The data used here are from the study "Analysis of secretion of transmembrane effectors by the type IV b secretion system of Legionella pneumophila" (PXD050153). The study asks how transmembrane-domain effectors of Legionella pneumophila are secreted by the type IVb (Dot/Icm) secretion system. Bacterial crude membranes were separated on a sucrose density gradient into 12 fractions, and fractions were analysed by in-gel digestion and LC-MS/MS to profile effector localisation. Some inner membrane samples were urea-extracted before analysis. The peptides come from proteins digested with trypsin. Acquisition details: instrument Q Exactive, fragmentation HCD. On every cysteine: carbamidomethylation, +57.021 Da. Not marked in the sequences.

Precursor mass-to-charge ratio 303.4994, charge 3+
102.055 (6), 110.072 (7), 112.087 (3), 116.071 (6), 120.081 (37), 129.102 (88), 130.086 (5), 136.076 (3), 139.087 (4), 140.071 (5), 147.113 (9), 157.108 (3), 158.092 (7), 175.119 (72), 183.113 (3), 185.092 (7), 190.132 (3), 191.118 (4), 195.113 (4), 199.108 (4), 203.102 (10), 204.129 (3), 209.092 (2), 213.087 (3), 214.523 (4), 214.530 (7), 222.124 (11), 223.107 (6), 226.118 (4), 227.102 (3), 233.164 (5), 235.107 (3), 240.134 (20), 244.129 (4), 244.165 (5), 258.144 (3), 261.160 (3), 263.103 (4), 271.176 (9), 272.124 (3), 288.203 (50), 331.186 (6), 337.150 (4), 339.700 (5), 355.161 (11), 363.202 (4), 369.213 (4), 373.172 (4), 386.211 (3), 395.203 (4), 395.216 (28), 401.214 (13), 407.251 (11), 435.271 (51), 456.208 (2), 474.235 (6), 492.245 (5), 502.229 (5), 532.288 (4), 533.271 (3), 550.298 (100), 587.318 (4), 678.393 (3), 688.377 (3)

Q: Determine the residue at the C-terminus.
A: It is arginine (R).

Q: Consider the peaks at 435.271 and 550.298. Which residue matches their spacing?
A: The difference is 115.027, which corresponds to aspartate (D), residue mass 115.027.

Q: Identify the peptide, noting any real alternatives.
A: TEKDFIR
Reliability: firm
Could also be: -

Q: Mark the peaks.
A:
102.055 imm(E)
112.087 imm(R-NH3)
120.081 imm(F)
157.108 y1-H2O
158.092 y1-NH3
175.119 y1
203.102 a2
213.087 b2-H2O
233.164 internal FI-CO
235.107 internal DF-CO
240.134 internal EK-H2O
244.129 internal KD
258.144 internal EK
261.160 internal FI
263.103 internal DF
271.176 y2-NH3
288.203 y2
331.186 y5-NH3++
339.700 y5++
355.161 internal EKD-H2O
373.172 internal EKD
395.216 y6-H2O++
435.271 y3
456.208 b4-H2O
532.288 y4-H2O
533.271 y4-NH3
550.298 y4
678.393 y5

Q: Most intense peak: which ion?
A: It is y4 at m/z 550.298: the last 4 residues (DFIR), charge 1+.

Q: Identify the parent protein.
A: Cytochrome C (C3928_15345, A0A2S6EUE1), residues 141 to 147 (other genes whose proteins hold it: 6).